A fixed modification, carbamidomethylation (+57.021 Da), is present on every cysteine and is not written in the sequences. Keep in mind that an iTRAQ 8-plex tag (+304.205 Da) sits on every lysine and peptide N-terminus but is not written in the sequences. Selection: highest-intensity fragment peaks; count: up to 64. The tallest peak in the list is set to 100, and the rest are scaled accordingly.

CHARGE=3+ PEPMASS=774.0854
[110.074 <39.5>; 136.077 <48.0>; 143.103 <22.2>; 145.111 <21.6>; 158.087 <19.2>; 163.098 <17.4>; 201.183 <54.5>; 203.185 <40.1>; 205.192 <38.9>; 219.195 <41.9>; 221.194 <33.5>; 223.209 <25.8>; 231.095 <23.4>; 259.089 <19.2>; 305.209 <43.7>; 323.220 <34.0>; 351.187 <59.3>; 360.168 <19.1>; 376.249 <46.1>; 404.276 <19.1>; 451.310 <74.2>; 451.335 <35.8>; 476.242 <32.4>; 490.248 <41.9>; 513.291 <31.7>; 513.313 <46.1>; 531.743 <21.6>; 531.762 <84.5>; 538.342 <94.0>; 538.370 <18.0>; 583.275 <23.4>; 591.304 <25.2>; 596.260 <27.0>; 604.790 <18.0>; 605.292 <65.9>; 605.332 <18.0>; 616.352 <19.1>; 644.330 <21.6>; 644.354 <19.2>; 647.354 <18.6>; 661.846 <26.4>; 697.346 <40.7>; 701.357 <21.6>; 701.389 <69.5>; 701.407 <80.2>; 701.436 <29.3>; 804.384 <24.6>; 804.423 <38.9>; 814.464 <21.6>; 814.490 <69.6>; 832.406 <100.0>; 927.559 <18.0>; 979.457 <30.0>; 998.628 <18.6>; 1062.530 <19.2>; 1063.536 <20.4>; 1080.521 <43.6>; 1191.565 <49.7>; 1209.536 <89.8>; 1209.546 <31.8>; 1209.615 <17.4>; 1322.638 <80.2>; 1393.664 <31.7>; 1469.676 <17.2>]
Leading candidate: AHMGMFTELAILYSK, probability 0.99
Elemental formula: C92[13C]14H170N24[15N]2O27S2
Theoretical neutral mass: 2319.2581 Da
Explained intensity: 57%
Bond coverage: 14 of 14
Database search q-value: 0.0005
Fragment matches:
ion	m/z
y1	451.310
y2	538.342
y3	701.407
y4	814.490
y5	927.559
y6	998.628
b1	376.249
b2	513.313
b3	644.354
b4	701.357
b4^2+	351.187
b5	832.406
b6	979.457
b6^2+	490.248
b7	1080.521
b8	1209.546
b8^2+	605.292
b9	1322.638
b10	1393.664
b10^2+	697.346
b7-18	1062.530
b7-18^2+	531.762
b8-18	1191.565
a3	616.352
internal TE	231.095
imm. H	110.074
imm. Y	136.077
tag ion	305.209
b7-18 13C	1063.536

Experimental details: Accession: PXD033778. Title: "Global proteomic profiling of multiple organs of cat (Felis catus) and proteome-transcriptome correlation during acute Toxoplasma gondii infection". The sample originates from Felis catus. The sample: time: 7 days post-infection. Cleaved with trypsin. The experiment used TripleTOF 5600 as its mass spectrometer.